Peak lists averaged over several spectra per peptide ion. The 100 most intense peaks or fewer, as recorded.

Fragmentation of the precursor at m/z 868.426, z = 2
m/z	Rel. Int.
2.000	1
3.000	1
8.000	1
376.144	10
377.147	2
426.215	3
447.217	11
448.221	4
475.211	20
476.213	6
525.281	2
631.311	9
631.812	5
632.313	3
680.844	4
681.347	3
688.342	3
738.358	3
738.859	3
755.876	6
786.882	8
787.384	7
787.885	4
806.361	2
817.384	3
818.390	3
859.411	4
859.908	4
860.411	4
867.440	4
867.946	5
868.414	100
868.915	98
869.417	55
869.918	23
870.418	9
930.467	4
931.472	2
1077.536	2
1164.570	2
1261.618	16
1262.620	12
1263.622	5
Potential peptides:
1. YPDVPSFLEYVHNR - 0.99
Molecular formula: C81H114N20O23
Share of listed intensity explained: 95%
Stretches of unproven order: H12-R14
What each peak is: 376.144 = b3, 377.147 = b3 13C, 426.215 = y3, 447.217 = a4, 448.221 = a4 13C, 475.211 = b4, 476.213 = b4 13C, 525.281 = y4, 631.311 = y10++, 631.812 = y10++ 13C, 632.313 = y10++ 13C2, 680.844 = y11++, 681.347 = y11++ 13C, 688.342 = y5, 738.358 = y12++, 738.859 = y12++ 13C, 786.882 = y13++, 787.384 = y13++ 13C, 787.885 = y13++ 13C2, 806.361 = b7, 817.384 = y6, 818.390 = y6 13C, 859.411 = precursor-H2O++, 859.908 = precursor-H2O++ 13C, 860.411 = precursor-H2O++ 13C2, 868.414 = precursor++, 868.915 = precursor++ 13C, 869.417 = precursor++ 13C2, 869.918 = precursor++ 13C3, 930.467 = y7, 931.472 = y7 13C, 1077.536 = y8, 1164.570 = y9, 1261.618 = y10, 1262.620 = y10 13C, 1263.622 = y10 13C2

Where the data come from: Sample origin: Zea mays. These are CID spectra.